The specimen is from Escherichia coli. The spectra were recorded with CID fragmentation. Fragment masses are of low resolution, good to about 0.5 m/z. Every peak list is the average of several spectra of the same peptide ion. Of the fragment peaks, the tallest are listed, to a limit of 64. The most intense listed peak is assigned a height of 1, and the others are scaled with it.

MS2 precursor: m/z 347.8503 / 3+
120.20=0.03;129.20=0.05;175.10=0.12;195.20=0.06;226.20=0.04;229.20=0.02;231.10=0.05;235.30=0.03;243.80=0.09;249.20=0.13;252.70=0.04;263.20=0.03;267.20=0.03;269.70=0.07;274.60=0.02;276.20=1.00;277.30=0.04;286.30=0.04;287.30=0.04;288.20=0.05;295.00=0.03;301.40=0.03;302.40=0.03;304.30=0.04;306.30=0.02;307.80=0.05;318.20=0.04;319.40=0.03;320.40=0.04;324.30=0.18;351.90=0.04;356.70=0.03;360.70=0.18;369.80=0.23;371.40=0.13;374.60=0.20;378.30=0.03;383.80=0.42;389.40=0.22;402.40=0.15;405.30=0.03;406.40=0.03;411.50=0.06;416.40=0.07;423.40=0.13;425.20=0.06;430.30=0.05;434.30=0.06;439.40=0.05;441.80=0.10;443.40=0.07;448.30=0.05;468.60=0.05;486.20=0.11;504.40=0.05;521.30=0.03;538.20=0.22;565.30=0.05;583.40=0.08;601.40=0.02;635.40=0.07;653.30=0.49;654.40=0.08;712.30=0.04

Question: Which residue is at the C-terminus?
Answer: R (arginine).

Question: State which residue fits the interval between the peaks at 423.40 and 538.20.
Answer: A residue mass of 115.03, that of aspartate (D), matches the observed gap of 114.80.

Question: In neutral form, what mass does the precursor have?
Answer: 1040.529 Da, where the mass equals 3 times (m/z − 1.00728).

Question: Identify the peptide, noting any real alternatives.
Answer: KFFDDLTR
Chance of being right: 0.99

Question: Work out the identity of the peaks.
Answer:
120.20 → imm(F)
175.10 → y1
243.80 → y4-H2O(2+)
252.70 → y4(2+)
269.70 → b4(2+)
276.20 → y2 or b2
383.80 → y6(2+) or b6(2+)
389.40 → y3
405.30 → b3-H2O
423.40 → b3
504.40 → y4
538.20 → b4
653.30 → b5
654.40 → b5 isotope

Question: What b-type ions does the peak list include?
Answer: b3, b4 and b5.

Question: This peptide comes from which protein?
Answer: Chaperone protein DnaJ (dnaJ, P08622), residues 369 to 376.